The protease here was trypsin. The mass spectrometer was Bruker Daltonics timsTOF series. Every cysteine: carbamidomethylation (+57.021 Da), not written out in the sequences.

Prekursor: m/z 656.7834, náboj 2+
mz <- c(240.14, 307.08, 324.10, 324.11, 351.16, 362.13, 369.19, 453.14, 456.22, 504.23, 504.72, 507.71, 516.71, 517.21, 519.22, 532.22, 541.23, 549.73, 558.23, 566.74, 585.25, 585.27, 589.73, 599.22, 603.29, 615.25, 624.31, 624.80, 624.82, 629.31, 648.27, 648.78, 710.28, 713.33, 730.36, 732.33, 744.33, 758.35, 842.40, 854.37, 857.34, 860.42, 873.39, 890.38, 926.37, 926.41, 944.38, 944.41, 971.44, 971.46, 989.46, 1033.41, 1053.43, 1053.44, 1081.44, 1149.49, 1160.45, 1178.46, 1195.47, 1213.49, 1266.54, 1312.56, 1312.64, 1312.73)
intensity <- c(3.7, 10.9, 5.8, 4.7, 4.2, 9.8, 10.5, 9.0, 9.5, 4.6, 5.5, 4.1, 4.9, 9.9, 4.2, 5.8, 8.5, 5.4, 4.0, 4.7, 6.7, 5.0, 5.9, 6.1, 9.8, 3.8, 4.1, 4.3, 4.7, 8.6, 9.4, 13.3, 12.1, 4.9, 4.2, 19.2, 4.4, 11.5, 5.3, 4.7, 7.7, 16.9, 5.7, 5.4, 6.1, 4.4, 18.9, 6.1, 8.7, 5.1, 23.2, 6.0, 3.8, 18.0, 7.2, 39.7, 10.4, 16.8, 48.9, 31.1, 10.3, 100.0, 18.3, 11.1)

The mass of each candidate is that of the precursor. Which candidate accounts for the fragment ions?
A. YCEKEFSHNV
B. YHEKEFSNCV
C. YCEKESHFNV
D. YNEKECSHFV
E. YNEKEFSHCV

A, peptide YCEKEFSHNV. Matched b and y ion counts: 15 for A, 2 for B, 11 for C, 2 for D and 2 for E.

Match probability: 99%
Peak labels: y3 = 369.19 | y4 = 456.22 | y5 = 603.29 | y6 = 732.33 | y7 = 860.42 | y8 = 989.46 | y9 = 1149.49 | b2 = 324.10 | b3 = 453.14 | b5 = 710.28 | b6 = 857.34 | b7 = 944.38 | b8 = 1081.44 | b8^2+ = 541.23 | b9 = 1195.47 | y5-H2O = 585.27 | y8-H2O = 971.46 | y9-NH3^2+ = 566.74 | b7-H2O = 926.37 | b8-H2O^2+ = 532.22 | b9-NH3 = 1178.46 | b9-NH3^2+ = 589.73 | a8 = 1053.44 | parent-NH3^2+ = 648.27 | parent = 1312.56